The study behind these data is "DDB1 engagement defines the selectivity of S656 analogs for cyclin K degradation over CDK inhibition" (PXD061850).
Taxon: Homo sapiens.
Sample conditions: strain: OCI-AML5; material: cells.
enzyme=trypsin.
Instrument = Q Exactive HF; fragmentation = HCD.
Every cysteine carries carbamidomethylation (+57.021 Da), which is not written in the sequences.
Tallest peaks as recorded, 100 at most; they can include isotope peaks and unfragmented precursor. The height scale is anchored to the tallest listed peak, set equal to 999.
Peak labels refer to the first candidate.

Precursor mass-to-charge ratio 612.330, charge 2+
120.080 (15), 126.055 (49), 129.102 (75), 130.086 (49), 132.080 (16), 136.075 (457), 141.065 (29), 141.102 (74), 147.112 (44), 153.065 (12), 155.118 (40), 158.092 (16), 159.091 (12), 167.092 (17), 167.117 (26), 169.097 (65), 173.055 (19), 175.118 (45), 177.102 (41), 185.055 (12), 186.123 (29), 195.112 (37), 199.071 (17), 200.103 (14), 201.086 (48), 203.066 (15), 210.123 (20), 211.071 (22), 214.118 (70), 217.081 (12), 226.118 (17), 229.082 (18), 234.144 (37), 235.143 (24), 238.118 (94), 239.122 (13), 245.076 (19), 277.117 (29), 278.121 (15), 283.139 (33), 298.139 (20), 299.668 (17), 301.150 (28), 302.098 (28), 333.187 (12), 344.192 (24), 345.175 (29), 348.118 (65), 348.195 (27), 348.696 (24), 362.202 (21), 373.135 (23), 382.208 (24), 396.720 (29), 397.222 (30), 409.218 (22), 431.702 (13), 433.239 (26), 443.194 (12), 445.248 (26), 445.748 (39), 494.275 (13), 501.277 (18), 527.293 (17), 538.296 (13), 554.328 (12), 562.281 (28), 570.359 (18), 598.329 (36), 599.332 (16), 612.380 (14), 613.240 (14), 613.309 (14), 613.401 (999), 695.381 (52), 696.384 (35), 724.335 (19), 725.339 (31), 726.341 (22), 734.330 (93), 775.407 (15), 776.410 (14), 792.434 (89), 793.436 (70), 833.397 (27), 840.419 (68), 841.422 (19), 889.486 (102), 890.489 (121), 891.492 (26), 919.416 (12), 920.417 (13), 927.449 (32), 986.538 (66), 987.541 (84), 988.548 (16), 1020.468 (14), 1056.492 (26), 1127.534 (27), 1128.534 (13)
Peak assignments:
175.12 y1
333.19 y3
501.28 y5
598.33 y6
299.67 y6++
695.38 y7
348.20 y7++
792.43 y8
396.72 y8++
889.49 y9
445.25 y9++
986.54 y10
141.07 b2
238.12 b3
158.09 y1-NH3
775.41 y8-NH3
210.12 a3
239.12 b3 13C
348.70 y7++ 13C
599.33 y6 13C
696.38 y7 13C
776.41 y8-NH3 13C
793.44 y8 13C
First choice: [+26.0157]-GGPPPPPPPATGR
Conf.: 85%
Calculated mass: 1222.6459 Da; Backbone bonds with an ion: 9 of 12; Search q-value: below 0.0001; Protein match: Actin nucleation-promoting factor WAS (WAS, P42768); Protein positions: 365-377; Precursor neutral mass: 1222.645 Da; Residues the ladder does not order: G1-G2, P9-A10, T11-G12